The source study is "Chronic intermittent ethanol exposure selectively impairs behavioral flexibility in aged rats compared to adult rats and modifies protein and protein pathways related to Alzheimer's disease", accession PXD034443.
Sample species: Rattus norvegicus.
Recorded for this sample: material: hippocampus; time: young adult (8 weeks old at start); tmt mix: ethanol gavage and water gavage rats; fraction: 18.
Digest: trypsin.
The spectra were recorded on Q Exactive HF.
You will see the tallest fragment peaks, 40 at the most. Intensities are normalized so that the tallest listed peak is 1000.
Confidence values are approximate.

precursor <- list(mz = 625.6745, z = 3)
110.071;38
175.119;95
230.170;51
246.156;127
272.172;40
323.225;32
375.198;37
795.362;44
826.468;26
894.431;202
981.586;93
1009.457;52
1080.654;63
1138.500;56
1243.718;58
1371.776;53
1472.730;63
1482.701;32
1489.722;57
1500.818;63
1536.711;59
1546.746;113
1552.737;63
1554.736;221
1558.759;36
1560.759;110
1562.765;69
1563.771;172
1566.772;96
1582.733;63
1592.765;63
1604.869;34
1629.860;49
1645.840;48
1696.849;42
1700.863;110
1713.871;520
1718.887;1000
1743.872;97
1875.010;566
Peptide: [+304.2071]-K[+304.2071]EDVYQEEAR (confident)
Chemical formula: C69[13C]14H133N17[15N]4O27; Precursor mass error: -0.8 ppm; Share of listed intensity explained: 32%; Neutral mass: 1874.002 Da; Residues the ladder does not order: none
Peak identities:
y1 175.12
y2 246.16
y3 375.20
y6 795.36
y7 894.43
b3 981.59
y8 1009.46
b4 1080.65
y9 1138.50
b5 1243.72
b6 1371.78
b7 1500.82
b8 1629.86
precursor 1875.01